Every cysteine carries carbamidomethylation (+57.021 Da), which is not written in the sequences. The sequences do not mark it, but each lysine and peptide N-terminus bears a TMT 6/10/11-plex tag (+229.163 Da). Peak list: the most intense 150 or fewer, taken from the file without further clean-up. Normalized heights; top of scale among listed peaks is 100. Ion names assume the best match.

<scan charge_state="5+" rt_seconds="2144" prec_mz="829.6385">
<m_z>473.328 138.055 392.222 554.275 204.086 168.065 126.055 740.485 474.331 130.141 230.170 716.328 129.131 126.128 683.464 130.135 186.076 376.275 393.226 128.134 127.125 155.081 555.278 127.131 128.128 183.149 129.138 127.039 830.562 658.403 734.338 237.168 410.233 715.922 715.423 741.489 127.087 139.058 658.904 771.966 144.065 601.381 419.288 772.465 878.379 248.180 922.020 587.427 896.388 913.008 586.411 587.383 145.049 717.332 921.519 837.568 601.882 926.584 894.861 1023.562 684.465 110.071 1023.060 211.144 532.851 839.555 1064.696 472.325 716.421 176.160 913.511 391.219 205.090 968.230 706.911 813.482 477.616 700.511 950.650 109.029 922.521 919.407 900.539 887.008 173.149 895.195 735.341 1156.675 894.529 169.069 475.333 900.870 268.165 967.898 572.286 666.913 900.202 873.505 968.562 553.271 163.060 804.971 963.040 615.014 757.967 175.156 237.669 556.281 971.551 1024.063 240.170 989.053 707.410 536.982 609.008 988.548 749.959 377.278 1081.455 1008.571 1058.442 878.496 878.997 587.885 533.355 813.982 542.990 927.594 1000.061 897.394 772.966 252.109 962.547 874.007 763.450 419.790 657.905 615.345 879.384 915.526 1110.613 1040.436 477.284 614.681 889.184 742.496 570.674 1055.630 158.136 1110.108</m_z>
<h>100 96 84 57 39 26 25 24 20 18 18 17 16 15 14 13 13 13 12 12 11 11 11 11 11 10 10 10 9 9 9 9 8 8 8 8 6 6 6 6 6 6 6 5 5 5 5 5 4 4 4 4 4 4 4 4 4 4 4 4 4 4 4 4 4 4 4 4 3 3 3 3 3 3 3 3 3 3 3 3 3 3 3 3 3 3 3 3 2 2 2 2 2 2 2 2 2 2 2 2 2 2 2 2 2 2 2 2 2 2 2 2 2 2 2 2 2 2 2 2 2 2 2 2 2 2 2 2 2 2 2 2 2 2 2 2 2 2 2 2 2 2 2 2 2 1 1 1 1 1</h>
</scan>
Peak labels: {"110.071": "immonium H", "126.128": "reporter ion", "127.087": "GP-CO internal", "127.125": "reporter ion", "127.131": "reporter ion", "128.128": "reporter ion", "128.134": "reporter ion", "129.131": "reporter ion", "129.138": "reporter ion", "130.135": "reporter ion", "130.141": "reporter ion", "138.055": "HexNAc fragment oxonium", "139.058": "HexNAc fragment oxonium isotope", "144.065": "HexNAc fragment oxonium", "155.081": "GP internal", "168.065": "HexNAc-2H2O oxonium", "169.069": "HexNAc-2H2O oxonium isotope", "183.149": "PL-CO internal", "186.076": "HexNAc-H2O oxonium", "204.086": "HexNAc oxonium", "205.090": "HexNAc oxonium isotope", "211.144": "PL internal", "230.170": "whole tag", "237.168": "y2^2+", "237.669": "y2^2+ isotope", "252.109": "NH internal", "268.165": "GPL internal", "376.275": "y1", "377.278": "y1 isotope", "419.288": "b3^2+", "419.790": "b3^2+ isotope", "473.328": "y2", "474.331": "y2 isotope", "475.333": "y2 2nd isotope", "477.284": "b8^3+", "532.851": "b5^2+", "533.355": "b5^2+ isotope", "586.411": "y3", "587.427": "b1", "601.381": "b6^2+", "601.882": "b6^2+ isotope", "658.403": "b7^2+", "658.904": "b7^2+ isotope", "683.464": "y4", "684.465": "y4 isotope", "700.511": "b2", "706.911": "b8-NH3^2+", "707.410": "b8-NH3^2+ isotope", "715.423": "b8^2+", "715.922": "b8^2+ isotope", "716.421": "b8^2+ 2nd isotope", "740.485": "y5", "741.489": "y5 isotope", "742.496": "y5 2nd isotope", "763.450": "b9-NH3^2+", "771.966": "b9^2+", "772.465": "b9^2+ isotope", "772.966": "b9^2+ 2nd isotope", "813.482": "b10-H2O^2+", "813.982": "b10-H2O^2+ isotope", "837.568": "b3", "839.555": "y6", "878.496": "b11-NH3^2+", "878.997": "b11-NH3^2+ isotope", "887.008": "b11^2+", "900.202": "Y0^3+", "900.539": "Y0^3+ isotope", "900.870": "Y0^3+ 2nd isotope", "921.519": "b12-H2O^2+", "922.020": "b12-H2O^2+ isotope", "922.521": "b12-H2O^2+ 2nd isotope", "926.584": "y7", "927.594": "y7 isotope", "950.650": "b4", "967.898": "Y1^3+", "968.230": "Y1^3+ isotope", "968.562": "Y1^3+ 2nd isotope", "971.551": "b13-NH3^2+", "1008.571": "b14^2+", "1055.630": "y8", "1064.696": "b5", "1156.675": "y9"}
Top candidate: KLHINHNNLTESVGPLPK with an N-glycan of about 1445 Da, composition not settled, taking the precursor as the M+1 isotope peak
Confidence: 0.90
Measured neutral mass: 4143.156 Da

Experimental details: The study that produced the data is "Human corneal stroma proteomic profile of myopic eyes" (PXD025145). This one is from Homo sapiens. Proteolysis was carried out with trypsin. Instrument used: Q Exactive. Fragmentation used: HCD.